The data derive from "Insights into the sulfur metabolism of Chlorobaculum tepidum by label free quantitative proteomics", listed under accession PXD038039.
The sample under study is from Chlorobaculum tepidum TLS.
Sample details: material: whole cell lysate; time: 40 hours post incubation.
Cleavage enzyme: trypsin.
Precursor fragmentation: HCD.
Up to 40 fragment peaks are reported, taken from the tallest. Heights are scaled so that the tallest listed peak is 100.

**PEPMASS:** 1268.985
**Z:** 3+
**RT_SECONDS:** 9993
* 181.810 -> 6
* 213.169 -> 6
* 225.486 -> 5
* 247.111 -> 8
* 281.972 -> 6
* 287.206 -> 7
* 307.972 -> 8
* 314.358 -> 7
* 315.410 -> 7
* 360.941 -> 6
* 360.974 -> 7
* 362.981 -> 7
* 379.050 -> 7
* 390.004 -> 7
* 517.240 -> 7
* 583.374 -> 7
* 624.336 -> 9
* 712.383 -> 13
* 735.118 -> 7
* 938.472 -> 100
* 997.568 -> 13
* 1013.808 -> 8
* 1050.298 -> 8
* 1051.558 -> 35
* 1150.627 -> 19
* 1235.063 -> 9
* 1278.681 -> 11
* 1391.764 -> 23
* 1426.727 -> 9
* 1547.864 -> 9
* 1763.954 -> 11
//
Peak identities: 712.383 = y6, 938.472 = y8, 1051.558 = y9, 1150.627 = y10, 1278.681 = y11, 1391.764 = y12, 1547.864 = y14, 997.568 = b9, 624.336 = b6-H2O, 247.111 = internal VM(+15.99)
Top candidate: IIEAQSLKNPDSESGQVM(+15.99)VNTGVLQVIPEGYGFLR
How sure: 60%